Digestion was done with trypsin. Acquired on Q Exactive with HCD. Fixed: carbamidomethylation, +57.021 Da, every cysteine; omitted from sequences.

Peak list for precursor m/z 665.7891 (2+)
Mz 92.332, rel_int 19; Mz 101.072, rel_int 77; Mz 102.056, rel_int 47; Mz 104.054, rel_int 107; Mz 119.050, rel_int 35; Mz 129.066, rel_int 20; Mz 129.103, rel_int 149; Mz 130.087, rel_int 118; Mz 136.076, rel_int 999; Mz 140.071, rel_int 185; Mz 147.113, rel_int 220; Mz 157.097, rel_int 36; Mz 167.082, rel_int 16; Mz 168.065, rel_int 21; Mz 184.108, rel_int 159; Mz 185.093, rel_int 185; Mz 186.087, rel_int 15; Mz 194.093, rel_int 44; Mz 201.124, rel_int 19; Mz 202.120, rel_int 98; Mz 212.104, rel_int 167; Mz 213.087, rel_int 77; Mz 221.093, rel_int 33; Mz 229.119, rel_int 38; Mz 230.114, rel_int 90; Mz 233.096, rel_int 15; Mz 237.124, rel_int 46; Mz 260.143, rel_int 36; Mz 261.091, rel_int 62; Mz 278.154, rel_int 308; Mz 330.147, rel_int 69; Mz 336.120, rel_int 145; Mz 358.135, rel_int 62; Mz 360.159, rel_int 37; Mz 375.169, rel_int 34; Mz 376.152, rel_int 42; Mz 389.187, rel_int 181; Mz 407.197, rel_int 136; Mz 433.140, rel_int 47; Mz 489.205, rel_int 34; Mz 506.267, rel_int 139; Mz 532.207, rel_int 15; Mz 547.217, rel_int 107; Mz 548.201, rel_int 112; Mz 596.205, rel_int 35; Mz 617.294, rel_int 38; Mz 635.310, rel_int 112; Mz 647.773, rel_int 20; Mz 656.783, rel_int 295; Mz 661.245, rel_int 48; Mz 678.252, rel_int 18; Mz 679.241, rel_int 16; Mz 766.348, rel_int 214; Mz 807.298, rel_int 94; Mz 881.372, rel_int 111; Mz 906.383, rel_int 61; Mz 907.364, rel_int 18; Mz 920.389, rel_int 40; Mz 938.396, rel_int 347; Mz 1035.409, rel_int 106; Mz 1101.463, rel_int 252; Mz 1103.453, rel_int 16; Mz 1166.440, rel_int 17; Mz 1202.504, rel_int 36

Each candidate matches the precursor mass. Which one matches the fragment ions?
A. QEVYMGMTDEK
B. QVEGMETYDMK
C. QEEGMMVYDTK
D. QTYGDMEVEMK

QTYGDMEVEMK, choice D. b and y ions with a match: 2 for A, 5 for B, 2 for C and 11 for D.

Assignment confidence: very strong, 99%
Explained peaks: 136.076 imm. Y, 938.396 y8, 278.154 y2, 656.783 prec-H2O++, 1101.463 y9, 147.113 y1, 766.348 y6, 389.187 y3-H2O, 212.104 b2-H2O, 129.103 y1-H2O, 336.120 int YGD, 506.267 y4, 407.197 y3, 130.087 y1-NH3, 548.201 b5-NH3, 635.310 y5, 881.372 y7, 547.217 b5-H2O, 104.054 imm. M, 1035.409 b9-H2O, 202.120 a2, 807.298 b7-H2O, 230.114 b2, 213.087 b2-NH3, 101.072 a1, 261.091 int ME, 433.140 int GDME, 102.056 imm. E, 376.152 b3-NH3, 920.389 y8-H2O, 229.119 int EV, 617.294 y5-H2O, 360.159 int MEV, 1202.504 y10, 260.143 y2-H2O, 489.205 int MEVE, 375.169 b3-H2O, 221.093 int YG, 201.124 int EV-CO, 907.364 b8-NH3, 678.252 b6-H2O, 1166.440 b10-H2O, 679.241 b6-NH3, 233.096 int ME-CO